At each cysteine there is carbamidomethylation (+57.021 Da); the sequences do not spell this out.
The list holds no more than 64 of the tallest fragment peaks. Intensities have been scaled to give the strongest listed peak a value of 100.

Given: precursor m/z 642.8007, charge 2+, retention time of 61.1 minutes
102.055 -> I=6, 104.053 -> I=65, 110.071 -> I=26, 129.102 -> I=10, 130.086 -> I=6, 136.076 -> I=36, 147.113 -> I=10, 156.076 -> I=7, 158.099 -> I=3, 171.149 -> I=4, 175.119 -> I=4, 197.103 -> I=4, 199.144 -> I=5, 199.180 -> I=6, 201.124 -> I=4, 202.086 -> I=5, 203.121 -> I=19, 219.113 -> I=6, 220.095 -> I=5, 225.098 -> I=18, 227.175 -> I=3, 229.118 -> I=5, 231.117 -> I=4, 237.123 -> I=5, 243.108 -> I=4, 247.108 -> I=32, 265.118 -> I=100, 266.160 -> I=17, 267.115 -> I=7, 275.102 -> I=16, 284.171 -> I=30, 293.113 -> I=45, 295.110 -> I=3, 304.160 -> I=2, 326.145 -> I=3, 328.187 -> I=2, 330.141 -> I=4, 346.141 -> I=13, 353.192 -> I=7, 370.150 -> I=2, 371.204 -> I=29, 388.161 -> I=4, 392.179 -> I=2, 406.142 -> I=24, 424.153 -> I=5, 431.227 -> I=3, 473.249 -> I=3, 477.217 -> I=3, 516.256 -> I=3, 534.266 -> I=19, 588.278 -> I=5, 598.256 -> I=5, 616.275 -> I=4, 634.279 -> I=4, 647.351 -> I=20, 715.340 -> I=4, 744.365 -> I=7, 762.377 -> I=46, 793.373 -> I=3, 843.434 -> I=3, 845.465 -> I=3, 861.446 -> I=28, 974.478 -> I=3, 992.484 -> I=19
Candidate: EYMVDLYSHK
Assignment confidence: confident, 99%
Mods: none | Monoisotopic mass: 1283.5856 Da | Precursor error: +1.0 ppm | Matched intensity: 84% | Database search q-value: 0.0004 | Measured neutral mass: 1283.587 Da
Assignments:
102.055 -> I=6 [a1], 104.053 -> I=65 [Imm-M], 110.071 -> I=26 [Imm-H], 129.102 -> I=10 [y1-H2O], 130.086 -> I=6 [y1-NH3], 136.076 -> I=36 [Imm-Y], 147.113 -> I=10 [y1], 156.076 -> I=7 [none], 158.099 -> I=3 [none], 171.149 -> I=4 [none], 175.119 -> I=4 [none], 197.103 -> I=4 [internal SH-CO], 199.144 -> I=5 [none], 199.180 -> I=6 [none], 201.124 -> I=4 [internal DL-CO], 202.086 -> I=5 [none], 203.121 -> I=19 [internal MV-CO], 219.113 -> I=6 [none], 220.095 -> I=5 [none], 225.098 -> I=18 [internal SH], 227.175 -> I=3 [none], 229.118 -> I=5 [internal DL], 231.117 -> I=4 [internal MV], 237.123 -> I=5 [none], 243.108 -> I=4 [none], 247.108 -> I=32 [none], 265.118 -> I=100 [a2], 266.160 -> I=17 [y2-H2O], 267.115 -> I=7 [internal YM-CO], 275.102 -> I=16 [b2-H2O], 284.171 -> I=30 [y2], 293.113 -> I=45 [b2], 295.110 -> I=3 [internal YM], 304.160 -> I=2 [none], 326.145 -> I=3 [none], 328.187 -> I=2 [internal VDL], 330.141 -> I=4 [none], 346.141 -> I=13 [internal MVD], 353.192 -> I=7 [y3-H2O], 370.150 -> I=2 [internal YSH-H2O], 371.204 -> I=29 [y3], 388.161 -> I=4 [internal YSH], 392.179 -> I=2 [internal DLY], 406.142 -> I=24 [b3-H2O], 424.153 -> I=5 [b3], 431.227 -> I=3 [y7++], 473.249 -> I=3 [none], 477.217 -> I=3 [none], 516.256 -> I=3 [y4-H2O], 534.266 -> I=19 [y4], 588.278 -> I=5 [none], 598.256 -> I=5 [none], 616.275 -> I=4 [none], 634.279 -> I=4 [none], 647.351 -> I=20 [y5], 715.340 -> I=4 [none], 744.365 -> I=7 [y6-H2O], 762.377 -> I=46 [y6], 793.373 -> I=3 [none], 843.434 -> I=3 [y7-H2O], 845.465 -> I=3 [none], 861.446 -> I=28 [y7], 974.478 -> I=3 [y8-H2O], 992.484 -> I=19 [y8]

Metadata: Sample details: organism: human gut metagenome; material: feces. The proteins had been digested by trypsin. The peptides were measured on Q Exactive HF.